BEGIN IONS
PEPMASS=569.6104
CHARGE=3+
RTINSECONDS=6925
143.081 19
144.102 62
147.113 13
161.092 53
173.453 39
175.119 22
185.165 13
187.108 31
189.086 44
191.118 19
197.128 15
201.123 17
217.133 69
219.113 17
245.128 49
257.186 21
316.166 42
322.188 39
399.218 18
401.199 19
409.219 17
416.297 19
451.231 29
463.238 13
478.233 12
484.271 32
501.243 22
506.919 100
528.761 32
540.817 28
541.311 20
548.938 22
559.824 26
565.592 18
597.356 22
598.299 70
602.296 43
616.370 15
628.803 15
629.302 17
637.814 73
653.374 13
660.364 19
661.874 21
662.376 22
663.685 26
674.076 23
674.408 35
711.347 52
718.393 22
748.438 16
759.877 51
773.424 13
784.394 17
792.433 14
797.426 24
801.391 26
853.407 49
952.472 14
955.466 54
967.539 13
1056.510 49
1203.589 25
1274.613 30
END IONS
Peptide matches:
1. TSPFAFTGNK(+58.01)FEFR: 75%
2. something unlisted: 25%
Precursor neutral mass: 1705.809 Da
Annotated peaks:
- 506.919: y(12)+++
- 637.814: y(10)++
- 598.299: y(4)+
- 955.466: y(7)+
- 161.092: a(2)+
- 711.347: y(11)++
- 759.877: y(12)++
- 1056.510: y(8)+
- 189.086: b(2)+
- 602.296: y(9)++
- 316.166: int PFA
- 322.188: y(2)+
- 528.761: y(8)++
- 1274.613: y(10)+
- 451.231: y(3)+
- 1203.589: y(9)+
- 175.119: y(1)+
- 629.302: y(10)-NH3++
- 784.394: y(5)+
- 628.803: b(11)++
- 463.238: int PFAF
- 478.233: y(7)++

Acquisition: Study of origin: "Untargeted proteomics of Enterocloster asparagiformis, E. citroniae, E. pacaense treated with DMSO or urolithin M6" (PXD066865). The sample: material: cell lysate; treatment: vehicle (DMSO); time: 4 h. The digestion used trypsin. The measurements were made on Orbitrap Fusion.